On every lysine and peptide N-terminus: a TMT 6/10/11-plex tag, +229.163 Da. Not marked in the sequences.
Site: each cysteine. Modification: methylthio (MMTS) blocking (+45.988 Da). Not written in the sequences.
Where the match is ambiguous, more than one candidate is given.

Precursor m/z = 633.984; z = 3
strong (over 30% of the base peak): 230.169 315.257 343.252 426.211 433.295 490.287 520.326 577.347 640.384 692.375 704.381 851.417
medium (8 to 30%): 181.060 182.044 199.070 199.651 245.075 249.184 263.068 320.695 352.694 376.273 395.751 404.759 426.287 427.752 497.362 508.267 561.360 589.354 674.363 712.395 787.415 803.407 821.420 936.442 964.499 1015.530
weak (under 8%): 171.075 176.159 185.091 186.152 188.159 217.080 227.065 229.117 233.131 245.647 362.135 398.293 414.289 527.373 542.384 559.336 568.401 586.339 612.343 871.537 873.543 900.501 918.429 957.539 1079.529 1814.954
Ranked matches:
1. IM(ox)VDM(ox)LDEDGSGK: confident
Mods: oxidation on M2 and oxidation on M5 | Elemental formula: C73[13C]8H136N16[15N]2O29S2 | Calculated monoisotopic mass: 1898.9371 Da | Bond coverage: 12 of 12 | Precursor neutral mass: 1898.930 Da
Annotation: [(230.169, "cleaved tag"), (433.295, "y2"), (577.347, "y4"), (343.252, "b1"), (704.381, "b4"), (490.287, "b2"), (640.384, "b4-CH4SO"), (851.417, "b5"), (315.257, "a1"), (692.375, "y5"), (520.326, "y3"), (376.273, "y1"), (245.075, "int(DE)"), (589.354, "b3"), (787.415, "b5-CH4SO"), (426.287, "b2-CH4SO"), (821.420, "y6"), (263.068, "int(DM(ox))"), (936.442, "y7"), (674.363, "y5-H2O"), (964.499, "b6"), (1015.530, "b7-CH4SO"), (561.360, "a3"), (803.407, "y6-H2O"), (1079.529, "b7"), (217.080, "int(DE-CO)"), (362.135, "int(M(ox)VD)"), (227.065, "int(DE-H2O)"), (229.117, "int(LD)"), (559.336, "y4-H2O"), (900.501, "b6-CH4SO"), (918.429, "y7-H2O")]

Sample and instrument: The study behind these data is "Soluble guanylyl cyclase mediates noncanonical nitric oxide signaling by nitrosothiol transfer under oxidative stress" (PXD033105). Species listed for the study: Mus musculus and Rattus norvegicus. enzyme=trypsin. The measurements were made on Q Exactive HF.